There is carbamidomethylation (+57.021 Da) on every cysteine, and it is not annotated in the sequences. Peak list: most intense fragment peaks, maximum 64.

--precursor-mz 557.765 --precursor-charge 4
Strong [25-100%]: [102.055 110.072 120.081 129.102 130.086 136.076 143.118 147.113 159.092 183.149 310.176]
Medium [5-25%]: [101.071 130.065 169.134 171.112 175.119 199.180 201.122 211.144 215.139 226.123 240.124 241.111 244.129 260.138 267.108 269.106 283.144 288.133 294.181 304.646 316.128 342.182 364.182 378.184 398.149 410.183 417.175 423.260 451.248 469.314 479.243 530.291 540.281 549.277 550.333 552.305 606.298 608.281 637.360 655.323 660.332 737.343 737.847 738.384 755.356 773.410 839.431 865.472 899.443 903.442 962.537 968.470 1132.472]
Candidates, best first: {"PLMHEFFDDKETWEIYK": "99%"}
Elemental formula: C105H146N22O30S
Calculated monoisotopic mass: 2227.0296 Da
Matched intensity: 75%
Protein match: Sucrase-isomaltase, intestinal (Sis, F8VQM5)
Protein positions: 1601-1617
Species: Mus musculus
Assignments: imm E 102.055 | imm H 110.072 | imm F 120.081 | y1-H2O 129.102 | y1-NH3 130.086 | imm Y 136.076 | y1 147.113 | imm W 159.092 | a2 183.149 | b2 211.144 | b4++ 240.124 | internal MH-CO 241.111 | internal DK 244.129 | internal TW-CO 260.138 | internal HE 267.108 | internal MH 269.106 | internal TW 288.133 | b5++ 304.646 | y2 310.176 | internal WE 316.128 | b3 342.182 | b6++ 378.184 | internal MHE 398.149 | internal ETW 417.175 | y3 423.260 | a4 451.248 | b4 479.243 | y8-NH3++ 540.281 | y4 552.305 | y9++ 606.298 | b5 608.281 | y11++ 737.343 | y11++ iso1 737.847 | y5 738.384 | b6 755.356 | y6 839.431 | y7 968.470 | b9 1132.472

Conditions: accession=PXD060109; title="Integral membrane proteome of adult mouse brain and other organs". Derived from Mus musculus. Protease for the digest: trypsin.